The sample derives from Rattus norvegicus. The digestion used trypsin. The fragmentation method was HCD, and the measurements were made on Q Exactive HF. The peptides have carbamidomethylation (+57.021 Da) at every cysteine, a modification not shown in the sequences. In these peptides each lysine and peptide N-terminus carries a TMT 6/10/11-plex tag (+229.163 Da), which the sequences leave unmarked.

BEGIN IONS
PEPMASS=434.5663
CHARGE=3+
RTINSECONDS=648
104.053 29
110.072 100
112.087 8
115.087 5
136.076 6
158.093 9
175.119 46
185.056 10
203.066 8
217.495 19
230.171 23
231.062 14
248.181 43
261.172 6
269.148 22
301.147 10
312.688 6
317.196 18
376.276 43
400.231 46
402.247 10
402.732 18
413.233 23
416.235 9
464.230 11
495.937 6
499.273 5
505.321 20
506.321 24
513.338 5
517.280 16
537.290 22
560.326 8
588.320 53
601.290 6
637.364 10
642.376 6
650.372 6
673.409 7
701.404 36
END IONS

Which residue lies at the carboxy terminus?
R (arginine).

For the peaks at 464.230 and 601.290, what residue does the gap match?
The gap amounts to 137.060; the matching residue is histidine (H) at residue mass 137.059.

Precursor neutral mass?
By the relation M = (m/z − 1.00728) × 3, M is 1300.677 Da.

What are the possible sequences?
GETALHM[Oxidation]AAR, probability 99%

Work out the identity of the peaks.
y1+ 175.119 | y3+ 317.196 | y4+ 464.230 | y5+ 601.290 | y5++ 301.147 | b2+ 416.235 | b3+ 517.280 | b4+ 588.320 | b5+ 701.404 | y1-NH3+ 158.093 | y4-CH4SO+ 400.231 | y5-CH4SO+ 537.290 | y5-CH4SO++ 269.148 | y6-CH4SO+ 650.372 | b3-H2O+ 499.273 | a4+ 560.326 | a5+ 673.409 | precursor-CH4SO+++ 413.233 | Imm-M 104.053 | Imm-H 110.072 | Imm-R-NH3 112.087 | intact tag 230.171

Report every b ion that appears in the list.
b2, b3, b4 and b5.